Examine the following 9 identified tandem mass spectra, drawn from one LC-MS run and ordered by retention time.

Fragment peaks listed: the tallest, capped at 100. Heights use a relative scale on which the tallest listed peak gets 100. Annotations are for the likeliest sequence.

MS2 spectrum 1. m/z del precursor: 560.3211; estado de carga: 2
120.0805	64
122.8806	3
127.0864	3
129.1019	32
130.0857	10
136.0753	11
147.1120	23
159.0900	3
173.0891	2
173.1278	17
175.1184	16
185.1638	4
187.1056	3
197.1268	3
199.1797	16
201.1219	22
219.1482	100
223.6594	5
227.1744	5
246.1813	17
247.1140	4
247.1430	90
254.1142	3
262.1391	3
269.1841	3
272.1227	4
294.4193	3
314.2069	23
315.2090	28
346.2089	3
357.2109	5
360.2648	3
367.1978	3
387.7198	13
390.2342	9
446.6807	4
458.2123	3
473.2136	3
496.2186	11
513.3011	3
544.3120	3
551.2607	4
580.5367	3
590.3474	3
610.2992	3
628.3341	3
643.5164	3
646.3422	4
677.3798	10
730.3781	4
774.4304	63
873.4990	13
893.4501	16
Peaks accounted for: 120.0805 = imm(F) | 129.1019 = y1-H2O | 130.0857 = y1-NH3 | 147.1120 = y1 | 173.1278 = internal SL-CO | 197.1268 = internal VP | 201.1219 = internal SL | 219.1482 = a2 | 247.1430 = b2 | 254.1142 = internal PSS-H2O | 262.1391 = y2 | 272.1227 = internal PSS | 346.2089 = b3 | 357.2109 = internal LKD | 387.7198 = y7++ | 390.2342 = y3 | 513.3011 = internal PSSLK | 590.3474 = y5 | 677.3798 = y6 | 774.4304 = y7 | 873.4990 = y8
Suggested sequence: VFVPSSLKDK, secure
Theoretical neutral mass: 1118.6336 Da | Cleavages seen: 7 of 9 | Protein: Rearranged L-myc fusion sequence (Rlf, A2A7F4) | Location: 927-936

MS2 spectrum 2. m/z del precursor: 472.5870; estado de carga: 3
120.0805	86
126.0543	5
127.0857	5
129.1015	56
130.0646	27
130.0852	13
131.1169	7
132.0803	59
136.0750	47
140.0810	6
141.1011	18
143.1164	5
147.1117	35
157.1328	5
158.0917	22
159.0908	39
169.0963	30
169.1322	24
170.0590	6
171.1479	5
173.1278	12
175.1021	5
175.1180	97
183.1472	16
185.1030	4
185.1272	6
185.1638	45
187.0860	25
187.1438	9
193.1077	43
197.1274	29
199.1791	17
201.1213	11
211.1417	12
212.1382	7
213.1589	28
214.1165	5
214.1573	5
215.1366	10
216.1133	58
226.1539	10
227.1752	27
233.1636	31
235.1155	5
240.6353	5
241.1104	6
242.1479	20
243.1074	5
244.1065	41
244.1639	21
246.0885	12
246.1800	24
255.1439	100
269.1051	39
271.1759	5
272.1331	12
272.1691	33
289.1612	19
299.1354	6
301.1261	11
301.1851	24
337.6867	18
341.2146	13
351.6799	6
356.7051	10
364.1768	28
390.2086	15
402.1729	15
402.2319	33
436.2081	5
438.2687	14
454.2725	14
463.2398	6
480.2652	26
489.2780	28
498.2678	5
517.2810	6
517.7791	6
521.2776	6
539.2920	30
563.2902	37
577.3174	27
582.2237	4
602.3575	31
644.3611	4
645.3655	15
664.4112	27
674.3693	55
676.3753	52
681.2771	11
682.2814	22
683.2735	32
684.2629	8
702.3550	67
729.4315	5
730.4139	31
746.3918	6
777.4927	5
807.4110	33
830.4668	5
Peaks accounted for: 158.0917 = y1-NH3 | 159.0908 = imm(W) | 175.1180 = y1 | 214.1573 = a2 | 240.6353 = y4++ | 242.1479 = b2 | 289.1612 = y5++ | 337.6867 = y6++ | 463.2398 = y4-NH3 | 480.2652 = y4 | 577.3174 = y5 | 674.3693 = y6
Suggested sequence: IQNTWVPPPHAR, probable
Theoretical neutral mass: 1414.7470 Da | Cleavages seen: 5 of 11 | Protein: SR-related and CTD-associated factor 8 (Scaf8, Q6DID3) | Location: 1180-1191
Likely co-fragmented peptide: VLQIVTNR, 2+, precursor 471.79. Ions: 213.1589 = b2 | 341.2146 = b3 | 390.2086 = y3 | 489.2780 = y4 | 602.3575 = y5 | 730.4139 = y6

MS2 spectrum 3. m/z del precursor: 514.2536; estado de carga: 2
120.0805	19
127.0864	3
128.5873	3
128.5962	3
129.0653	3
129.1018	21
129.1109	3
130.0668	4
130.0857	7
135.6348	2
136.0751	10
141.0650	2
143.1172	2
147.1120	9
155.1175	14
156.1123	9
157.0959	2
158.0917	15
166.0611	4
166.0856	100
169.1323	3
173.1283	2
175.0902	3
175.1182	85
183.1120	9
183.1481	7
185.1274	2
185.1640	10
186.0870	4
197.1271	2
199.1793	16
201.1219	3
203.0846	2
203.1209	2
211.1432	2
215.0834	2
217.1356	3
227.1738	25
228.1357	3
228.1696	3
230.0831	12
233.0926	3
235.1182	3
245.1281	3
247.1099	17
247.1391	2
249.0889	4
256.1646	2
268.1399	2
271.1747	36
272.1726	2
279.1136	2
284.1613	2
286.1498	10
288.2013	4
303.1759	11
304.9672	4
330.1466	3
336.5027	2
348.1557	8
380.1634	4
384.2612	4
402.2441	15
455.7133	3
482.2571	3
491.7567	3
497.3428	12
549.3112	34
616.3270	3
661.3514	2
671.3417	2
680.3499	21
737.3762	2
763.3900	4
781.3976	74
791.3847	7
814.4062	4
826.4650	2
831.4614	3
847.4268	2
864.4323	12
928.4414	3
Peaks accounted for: 120.0805 = imm(F) | 158.0917 = y1-NH3 | 175.1182 = y1 | 183.1120 = b2-CH4SO | 215.0834 = internal TM-H2O | 233.0926 = internal TM | 247.1099 = b2 | 249.0889 = internal M(ox)T | 279.1136 = internal MF | 284.1613 = b3-CH4SO | 286.1498 = y2-NH3 | 303.1759 = y2 | 330.1466 = b3-H2O | 348.1557 = b3 | 380.1634 = internal TMF | 402.2441 = y3 | 455.7133 = y7-H2O++ | 482.2571 = p-CH4SO++ | 549.3112 = y4 | 680.3499 = y5 | 763.3900 = y6-H2O | 781.3976 = y6 | 864.4323 = y7-CH4SO | 928.4414 = y7
Suggested sequence: VM(ox)TMFVQR, secure
Theoretical neutral mass: 1026.4991 Da | Cleavages seen: 7 of 7 | Protein: X-ray repair cross-complementing protein 5 (Xrcc5, P27641) | Location: 37-44

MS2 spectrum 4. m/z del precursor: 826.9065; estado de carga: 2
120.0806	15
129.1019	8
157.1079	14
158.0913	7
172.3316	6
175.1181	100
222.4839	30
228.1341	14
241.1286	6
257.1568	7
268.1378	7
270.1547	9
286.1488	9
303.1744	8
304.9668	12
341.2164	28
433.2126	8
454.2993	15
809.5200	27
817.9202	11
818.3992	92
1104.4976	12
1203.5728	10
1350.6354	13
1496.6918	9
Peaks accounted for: 120.0806 = imm(F) | 157.1079 = y1-H2O | 158.0913 = y1-NH3 | 175.1181 = y1 | 228.1341 = internal NL | 268.1378 = b2-H2O | 286.1488 = b2 | 303.1744 = y2 | 433.2126 = y3-NH3 | 818.3992 = p-NH3++ | 1104.4976 = b10 | 1203.5728 = b11 | 1350.6354 = b12 | 1496.6918 = y13
Suggested sequence: RENLSAQMSSVFQR, probable
Theoretical neutral mass: 1651.8100 Da | Cleavages seen: 6 of 13 | Protein: Exportin-4 (Xpo4, Q9ESJ0) | Location: 212-225

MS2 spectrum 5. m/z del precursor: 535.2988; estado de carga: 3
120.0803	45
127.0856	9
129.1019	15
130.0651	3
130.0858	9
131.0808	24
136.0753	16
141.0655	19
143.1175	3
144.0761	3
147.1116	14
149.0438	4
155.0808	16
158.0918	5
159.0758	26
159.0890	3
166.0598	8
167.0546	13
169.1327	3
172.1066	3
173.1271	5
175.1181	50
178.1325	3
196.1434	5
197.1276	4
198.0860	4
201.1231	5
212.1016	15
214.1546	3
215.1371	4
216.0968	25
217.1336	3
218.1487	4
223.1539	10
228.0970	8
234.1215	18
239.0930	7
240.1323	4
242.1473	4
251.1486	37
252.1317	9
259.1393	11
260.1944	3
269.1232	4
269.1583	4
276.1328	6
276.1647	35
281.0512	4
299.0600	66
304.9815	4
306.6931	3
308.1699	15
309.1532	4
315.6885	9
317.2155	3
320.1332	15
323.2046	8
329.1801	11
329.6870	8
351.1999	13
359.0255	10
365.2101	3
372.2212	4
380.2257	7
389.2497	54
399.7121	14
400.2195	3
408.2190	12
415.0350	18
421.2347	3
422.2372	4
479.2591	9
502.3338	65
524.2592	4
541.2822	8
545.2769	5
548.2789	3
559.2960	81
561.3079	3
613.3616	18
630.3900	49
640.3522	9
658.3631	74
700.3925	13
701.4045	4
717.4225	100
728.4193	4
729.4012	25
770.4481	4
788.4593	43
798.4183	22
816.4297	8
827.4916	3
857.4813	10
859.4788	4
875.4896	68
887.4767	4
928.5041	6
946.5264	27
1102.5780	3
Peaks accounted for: 127.0856 = internal GP-CO | 131.0808 = internal AS-CO | 141.0655 = internal AS-H2O | 155.0808 = internal GP | 158.0918 = y1-NH3 | 159.0758 = internal AS | 175.1181 = y1 | 197.1276 = internal LT-H2O | 198.0860 = internal SQ-H2O | 214.1546 = internal QL-CO | 215.1371 = internal LT | 216.0968 = internal SQ | 223.1539 = a2 | 242.1473 = internal QL | 251.1486 = b2 | 252.1317 = internal GPP | 259.1393 = y2-NH3 | 276.1647 = y2 | 306.6931 = y5-H2O++ | 308.1699 = b3 | 309.1532 = internal GPPG | 329.1801 = internal SQL | 329.6870 = b7++ | 351.1999 = internal PPGV | 372.2212 = y3-NH3 | 389.2497 = y3 | 399.7121 = b9-H2O++ | 400.2195 = internal ASQL | 422.2372 = internal PPGVA | 502.3338 = y4 | 541.2822 = b6-H2O | 559.2960 = b6 | 613.3616 = y5-NH3 | 630.3900 = y5 | 640.3522 = b7-H2O | 658.3631 = b7 | 700.3925 = y6-NH3 | 701.4045 = a8 | 717.4225 = y6 | 729.4012 = b8 | 770.4481 = y7-H2O | 788.4593 = y7 | 798.4183 = b9-H2O | 816.4297 = b9 | 857.4813 = y8-H2O | 859.4788 = a10 | 875.4896 = y8 | 887.4767 = b10 | 946.5264 = y9
Suggested sequence: LHGPPGVASASQLLTR, secure
Theoretical neutral mass: 1602.8842 Da | Cleavages seen: 12 of 15 | Protein: Integrator complex subunit 5 (Ints5, Q8CHT3) | Location: 660-675

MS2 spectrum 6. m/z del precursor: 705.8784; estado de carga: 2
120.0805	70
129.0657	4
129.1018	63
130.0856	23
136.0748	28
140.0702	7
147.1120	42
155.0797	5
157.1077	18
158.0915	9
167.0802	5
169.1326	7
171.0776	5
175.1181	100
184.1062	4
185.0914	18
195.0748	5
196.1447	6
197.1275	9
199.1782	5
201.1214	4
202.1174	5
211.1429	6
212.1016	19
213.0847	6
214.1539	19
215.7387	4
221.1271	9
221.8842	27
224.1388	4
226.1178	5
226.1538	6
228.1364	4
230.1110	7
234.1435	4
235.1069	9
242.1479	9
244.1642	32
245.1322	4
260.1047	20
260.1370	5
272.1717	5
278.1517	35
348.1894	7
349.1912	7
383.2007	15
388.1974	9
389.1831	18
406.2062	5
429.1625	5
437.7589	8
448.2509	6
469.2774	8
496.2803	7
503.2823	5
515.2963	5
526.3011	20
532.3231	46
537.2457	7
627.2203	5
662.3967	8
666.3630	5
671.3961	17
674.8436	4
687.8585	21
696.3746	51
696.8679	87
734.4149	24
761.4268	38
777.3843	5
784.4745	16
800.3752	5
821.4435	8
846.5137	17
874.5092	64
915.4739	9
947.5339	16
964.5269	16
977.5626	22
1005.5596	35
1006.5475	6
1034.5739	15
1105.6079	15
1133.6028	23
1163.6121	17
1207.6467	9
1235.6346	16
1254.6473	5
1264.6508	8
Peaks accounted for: 129.1018 = y1-H2O | 130.0856 = y1-NH3 | 147.1120 = y1 | 278.1517 = y2 | 383.2007 = b3 | 388.1974 = y3-H2O | 389.1831 = y3-NH3 | 406.2062 = y3 | 437.7589 = b8++ | 496.2803 = b4 | 503.2823 = b9++ | 537.2457 = y4 | 696.8679 = p-H2O++ | 761.4268 = b7 | 846.5137 = a8 | 874.5092 = b8 | 915.4739 = y8 | 1005.5596 = b9 | 1105.6079 = a10 | 1133.6028 = b10 | 1254.6473 = y11 | 1264.6508 = b11
Suggested sequence: RPELPPALMQMK, secure
Theoretical neutral mass: 1409.7523 Da | Cleavages seen: 8 of 11 | Protein: Solute carrier family 4 (anion exchanger), member 1, adaptor protein (Slc4a1ap, E9PX68) | Location: 577-588

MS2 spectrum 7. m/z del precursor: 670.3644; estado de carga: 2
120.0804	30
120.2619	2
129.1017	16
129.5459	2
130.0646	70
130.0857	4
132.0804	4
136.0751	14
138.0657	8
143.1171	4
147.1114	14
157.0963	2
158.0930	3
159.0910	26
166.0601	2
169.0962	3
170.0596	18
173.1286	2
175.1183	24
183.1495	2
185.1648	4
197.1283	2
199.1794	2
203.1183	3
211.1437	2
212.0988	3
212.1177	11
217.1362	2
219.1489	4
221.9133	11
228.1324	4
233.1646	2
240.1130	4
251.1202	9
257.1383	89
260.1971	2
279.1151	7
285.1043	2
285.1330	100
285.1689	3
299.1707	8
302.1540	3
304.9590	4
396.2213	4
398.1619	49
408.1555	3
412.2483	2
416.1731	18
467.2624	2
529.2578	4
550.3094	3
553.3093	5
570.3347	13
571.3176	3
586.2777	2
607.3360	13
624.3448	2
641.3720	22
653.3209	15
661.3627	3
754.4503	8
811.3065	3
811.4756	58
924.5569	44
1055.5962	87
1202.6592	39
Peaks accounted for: 120.0804 = imm(F) | 158.0930 = y1-NH3 | 169.0962 = internal AP | 175.1183 = y1 | 228.1324 = internal NL | 251.1202 = internal FM-CO | 257.1383 = a2 | 279.1151 = internal FM | 285.1330 = b2 | 299.1707 = internal NLA | 302.1540 = internal MLG | 396.2213 = internal IAPN | 398.1619 = b3-H2O | 416.1731 = b3 | 529.2578 = b4 | 553.3093 = y5-NH3 | 570.3347 = y5 | 586.2777 = b5 | 624.3448 = y6-NH3 | 641.3720 = y6 | 661.3627 = p-H2O++ | 754.4503 = y7 | 811.4756 = y8 | 924.5569 = y9 | 1055.5962 = y10 | 1202.6592 = y11
Suggested sequence: HFMLGIAPNLAR, secure
Theoretical neutral mass: 1338.7231 Da | Cleavages seen: 8 of 11 | Protein: D-glucuronyl C5-epimerase (Glce, Q9EPS3) | Location: 565-576

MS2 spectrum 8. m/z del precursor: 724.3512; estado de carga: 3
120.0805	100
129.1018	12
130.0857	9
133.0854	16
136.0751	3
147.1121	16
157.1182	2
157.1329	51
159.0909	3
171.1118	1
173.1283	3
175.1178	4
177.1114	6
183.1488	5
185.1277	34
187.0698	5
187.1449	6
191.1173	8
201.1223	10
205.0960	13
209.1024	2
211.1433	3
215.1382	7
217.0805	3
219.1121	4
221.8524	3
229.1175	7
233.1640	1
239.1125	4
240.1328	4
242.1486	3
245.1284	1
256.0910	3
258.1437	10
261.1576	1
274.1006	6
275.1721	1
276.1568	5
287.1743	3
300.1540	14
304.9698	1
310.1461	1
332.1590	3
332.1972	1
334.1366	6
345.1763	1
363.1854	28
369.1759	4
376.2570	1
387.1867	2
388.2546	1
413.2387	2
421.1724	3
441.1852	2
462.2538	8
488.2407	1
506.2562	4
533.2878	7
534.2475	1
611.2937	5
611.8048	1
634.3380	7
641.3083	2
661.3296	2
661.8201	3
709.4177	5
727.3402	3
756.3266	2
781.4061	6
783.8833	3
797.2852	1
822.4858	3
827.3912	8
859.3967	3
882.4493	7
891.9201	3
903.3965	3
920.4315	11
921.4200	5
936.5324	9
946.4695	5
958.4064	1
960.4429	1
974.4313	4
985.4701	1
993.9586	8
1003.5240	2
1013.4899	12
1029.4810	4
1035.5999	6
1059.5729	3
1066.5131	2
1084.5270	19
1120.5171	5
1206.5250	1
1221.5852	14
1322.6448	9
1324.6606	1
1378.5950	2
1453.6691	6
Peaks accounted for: 120.0805 = imm(F) | 129.1018 = y1-H2O | 130.0857 = y1-NH3 | 147.1121 = y1 | 157.1329 = a2 | 171.1118 = internal AV | 173.1283 = internal SL-CO | 185.1277 = b2 | 187.0698 = internal GE | 191.1173 = internal AF-CO | 201.1223 = internal SL | 205.0960 = internal FG | 209.1024 = internal HA | 217.0805 = internal ES | 219.1121 = internal AF | 239.1125 = internal TH | 245.1284 = internal LM | 256.0910 = internal GES-H2O | 258.1437 = y2-H2O | 274.1006 = internal GES | 276.1568 = y2 | 332.1972 = b3 | 334.1366 = internal FGE | 345.1763 = y3-H2O | 363.1854 = y3 | 387.1867 = internal GESL | 421.1724 = internal FGES | 462.2538 = y4 | 533.2878 = y5 | 611.2937 = y11++ | 634.3380 = y6 | 661.8201 = y12++ | 727.3402 = y13++ | 781.4061 = y7 | 783.8833 = y14++ | 827.3912 = y15++ | 882.4493 = y8 | 891.9201 = y16++ | 920.4315 = y17++ | 993.9586 = y18++ | 1013.4899 = y9 | 1029.4810 = y19++ | 1066.5131 = y10-H2O | 1084.5270 = y10 | 1221.5852 = y11 | 1322.6448 = y12 | 1453.6691 = y13
Suggested sequence: LAFGESLMTHAMTFTAVSEK, secure
Theoretical neutral mass: 2170.0439 Da | Cleavages seen: 19 of 19 | Protein: Bleomycin hydrolase (Blmh, Q8R016) | Location: 363-382

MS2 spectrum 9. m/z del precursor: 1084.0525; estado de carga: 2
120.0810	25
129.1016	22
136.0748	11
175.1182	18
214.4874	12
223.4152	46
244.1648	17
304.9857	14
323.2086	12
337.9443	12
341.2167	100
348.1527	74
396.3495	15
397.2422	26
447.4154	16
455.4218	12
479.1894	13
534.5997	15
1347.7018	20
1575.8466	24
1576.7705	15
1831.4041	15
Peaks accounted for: 120.0810 = imm(F) | 129.1016 = y1-H2O | 244.1648 = y2 | 323.2086 = y3-H2O | 341.2167 = y3 | 348.1527 = b3 | 479.1894 = b4 | 1347.7018 = y12 | 1575.8466 = y14
Suggested sequence: FEAMLDLMQQLQALGHPPK, probable
Theoretical neutral mass: 2166.0966 Da | Cleavages seen: 6 of 18 | Protein: Peroxisomal biogenesis factor 19 (Pex19, Q8VCI5) | Location: 248-266

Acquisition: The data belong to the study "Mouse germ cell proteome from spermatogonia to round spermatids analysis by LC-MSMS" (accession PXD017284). Sample species: Mus musculus. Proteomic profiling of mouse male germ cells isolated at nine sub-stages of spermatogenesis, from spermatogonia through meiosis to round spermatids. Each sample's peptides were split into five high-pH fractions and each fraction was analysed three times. The sample: material: male germ cells; fraction: fraction 5. Digestion was done with trypsin. Fragmentation: HCD; instrument: Q Exactive HF.